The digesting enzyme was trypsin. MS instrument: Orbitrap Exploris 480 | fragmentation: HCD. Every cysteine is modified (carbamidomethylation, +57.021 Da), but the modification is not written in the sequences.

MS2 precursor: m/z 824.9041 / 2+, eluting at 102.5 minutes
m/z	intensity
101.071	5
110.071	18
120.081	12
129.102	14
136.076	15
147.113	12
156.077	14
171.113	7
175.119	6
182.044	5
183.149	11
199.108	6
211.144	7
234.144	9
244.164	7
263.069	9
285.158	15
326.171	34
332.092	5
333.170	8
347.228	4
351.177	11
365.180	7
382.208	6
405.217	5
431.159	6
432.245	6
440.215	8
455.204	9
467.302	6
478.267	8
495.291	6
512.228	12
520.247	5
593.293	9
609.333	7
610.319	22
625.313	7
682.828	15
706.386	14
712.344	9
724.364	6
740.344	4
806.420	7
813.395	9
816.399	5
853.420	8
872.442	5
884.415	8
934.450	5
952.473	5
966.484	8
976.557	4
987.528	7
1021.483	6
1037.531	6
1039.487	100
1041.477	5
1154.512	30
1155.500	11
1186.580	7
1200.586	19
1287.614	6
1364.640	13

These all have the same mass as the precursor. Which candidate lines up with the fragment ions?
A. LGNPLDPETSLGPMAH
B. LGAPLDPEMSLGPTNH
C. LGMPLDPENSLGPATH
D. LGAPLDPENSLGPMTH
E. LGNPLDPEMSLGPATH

Answer: A
Ion types: b and y; matched: 16 for A, 2 for B, 4 for C, 2 for D and 12 for E.

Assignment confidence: very strong, 99%
Fragment ions:
  1039.487 y10
  326.171 internal PLD
  1154.512 y11
  610.319 b6
  110.071 imm(H)
  682.828 y13^2
  285.158 b3
  156.077 y1
  1364.640 y13
  512.228 y5
  183.149 internal PL-CO
  455.204 y4
  593.293 b6-NH3
  712.344 y7
  813.395 y8
  440.215 internal NPLD
  478.267 b5-NH3
  171.113 b2
  365.180 b4-NH3
  625.313 y6
  211.144 internal PL
  495.291 b5
  382.208 b4
  1021.483 y10-H2O
  520.247 y10^2